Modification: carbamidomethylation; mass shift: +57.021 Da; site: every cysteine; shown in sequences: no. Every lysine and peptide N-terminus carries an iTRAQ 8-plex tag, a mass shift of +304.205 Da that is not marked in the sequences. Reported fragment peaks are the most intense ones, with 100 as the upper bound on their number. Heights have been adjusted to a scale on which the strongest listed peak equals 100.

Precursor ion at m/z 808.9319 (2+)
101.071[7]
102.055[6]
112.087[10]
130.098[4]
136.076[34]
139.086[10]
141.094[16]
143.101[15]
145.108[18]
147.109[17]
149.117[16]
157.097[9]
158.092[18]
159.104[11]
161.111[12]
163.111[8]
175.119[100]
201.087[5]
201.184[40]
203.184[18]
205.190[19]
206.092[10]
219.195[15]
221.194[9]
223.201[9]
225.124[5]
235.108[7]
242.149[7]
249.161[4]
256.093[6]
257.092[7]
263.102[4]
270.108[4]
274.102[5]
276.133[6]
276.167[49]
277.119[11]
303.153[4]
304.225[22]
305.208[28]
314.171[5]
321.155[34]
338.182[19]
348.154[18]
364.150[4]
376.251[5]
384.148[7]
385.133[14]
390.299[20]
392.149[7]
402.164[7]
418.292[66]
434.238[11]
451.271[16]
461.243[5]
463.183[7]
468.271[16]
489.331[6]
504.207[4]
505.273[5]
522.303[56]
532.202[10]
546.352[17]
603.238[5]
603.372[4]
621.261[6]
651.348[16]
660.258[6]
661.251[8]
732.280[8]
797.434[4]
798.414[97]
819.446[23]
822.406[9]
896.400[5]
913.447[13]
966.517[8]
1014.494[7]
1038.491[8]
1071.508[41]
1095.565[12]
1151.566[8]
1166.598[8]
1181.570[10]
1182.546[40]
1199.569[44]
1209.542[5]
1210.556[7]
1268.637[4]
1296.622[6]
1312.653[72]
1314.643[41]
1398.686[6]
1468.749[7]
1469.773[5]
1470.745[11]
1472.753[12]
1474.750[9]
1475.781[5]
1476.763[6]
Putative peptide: IQGTDFEALYR, very strong
Calculated mass: 1615.8513 Da
Precursor mass error: -1.3 ppm
Bonds covered: 10 of 10
Peaks accounted for: 175.119 (y1+); 338.182 (y2+); 451.271 (y3+); 522.303 (y4+); 651.348 (y5+); 798.414 (y6+); 913.447 (y7+); 1014.494 (y8+); 1071.508 (y9+); 1199.569 (y10+); 418.292 (b1+); 546.352 (b2+); 603.372 (b3+); 819.446 (b5+); 966.517 (b6+); 1095.565 (b7+); 1166.598 (b8+); 158.092 (y1-NH3+); 321.155 (y2-NH3+); 434.238 (y3-NH3+); 505.273 (y4-NH3+); 896.400 (y7-NH3+); 1181.570 (y10-H2O+); 1182.546 (y10-NH3+); 390.299 (a1+); 201.087 (internal EA); 235.108 (internal DF-CO); 256.093 (internal GTD-H2O); 263.102 (internal DF); 274.102 (internal GTD); 277.119 (internal FE); 314.171 (internal EAL); 348.154 (internal FEA); 364.150 (internal TDF); 402.164 (internal QGTD); 463.183 (internal DFEA); 101.071 (imm. Q); 102.055 (imm. E); 112.087 (imm. R-NH3); 136.076 (imm. Y)

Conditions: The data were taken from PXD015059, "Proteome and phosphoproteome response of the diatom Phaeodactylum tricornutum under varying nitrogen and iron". Source organism: Phaeodactylum tricornutum. Recorded for this sample: material: cells. The protein sample was treated with trypsin for digestion. MS instrument: LTQ Orbitrap Velos.